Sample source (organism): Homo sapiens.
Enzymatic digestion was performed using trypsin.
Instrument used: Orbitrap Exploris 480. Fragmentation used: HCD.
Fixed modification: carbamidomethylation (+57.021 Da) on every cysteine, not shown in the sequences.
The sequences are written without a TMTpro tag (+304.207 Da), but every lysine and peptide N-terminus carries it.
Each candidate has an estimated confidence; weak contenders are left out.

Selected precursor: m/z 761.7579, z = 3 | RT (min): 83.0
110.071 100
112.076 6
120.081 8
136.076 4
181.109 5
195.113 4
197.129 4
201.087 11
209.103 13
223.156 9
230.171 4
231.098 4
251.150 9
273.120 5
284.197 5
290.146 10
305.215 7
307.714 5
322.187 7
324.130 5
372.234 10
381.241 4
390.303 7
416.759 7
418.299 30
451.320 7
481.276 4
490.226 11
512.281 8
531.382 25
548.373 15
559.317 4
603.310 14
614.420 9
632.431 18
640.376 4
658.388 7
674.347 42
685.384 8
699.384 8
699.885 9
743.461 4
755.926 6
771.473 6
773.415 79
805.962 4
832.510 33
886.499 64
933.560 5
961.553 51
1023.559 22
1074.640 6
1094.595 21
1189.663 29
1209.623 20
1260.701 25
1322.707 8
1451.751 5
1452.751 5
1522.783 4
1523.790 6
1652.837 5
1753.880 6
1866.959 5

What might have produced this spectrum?
* ILTEAEIDAHLVALAERD (confidence 0.99)

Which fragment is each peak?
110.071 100 immonium H
112.076 6 ?
120.081 8 ?
136.076 4 ?
181.109 5 int(AH-CO)
195.113 4 ?
197.129 4 ?
201.087 11 int(EA)
209.103 13 int(AH)
223.156 9 int(HL-CO)
230.171 4 ?
231.098 4 int(TE)
251.150 9 int(HL)
273.120 5 y2-NH3
284.197 5 int(LVA)
290.146 10 y2
305.215 7 intact tag
307.714 5 ?
322.187 7 int(AHL)
324.130 5 int(DAH)
372.234 10 ?
381.241 4 ?
390.303 7 a1
416.759 7 ?
418.299 30 b1
451.320 7 ?
481.276 4 ?
490.226 11 y4
512.281 8 y9²⁺
531.382 25 b2
548.373 15 ?
559.317 4 ?
603.310 14 y5
614.420 9 b3-H2O
632.431 18 b3
640.376 4 ?
658.388 7 ?
674.347 42 y6
685.384 8 ?
699.384 8 b10²⁺
699.885 9 b10²⁺ 13C
743.461 4 b4-H2O
755.926 6 b11²⁺
771.473 6 ?
773.415 79 y7
805.962 4 ?
832.510 33 b5
886.499 64 y8
933.560 5 a6
961.553 51 b6
1023.559 22 y9
1074.640 6 b7
1094.595 21 y10
1189.663 29 b8
1209.623 20 y11
1260.701 25 b9
1322.707 8 y12
1451.751 5 y13
1452.751 5 y13 13C
1522.783 4 y14
1523.790 6 y14 13C
1652.837 5 ?
1753.880 6 ?
1866.959 5 ?

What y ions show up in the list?
y2, y4, y5, y6, y7, y8, y9, y10, y11, y12, y13 and y14.

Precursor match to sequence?
With a calculated m/z of 761.7554, the error comes to +3.3 ppm.

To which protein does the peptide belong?
Proteasome subunit alpha type-6 (PSMA6, P60900), residues 229 to 246.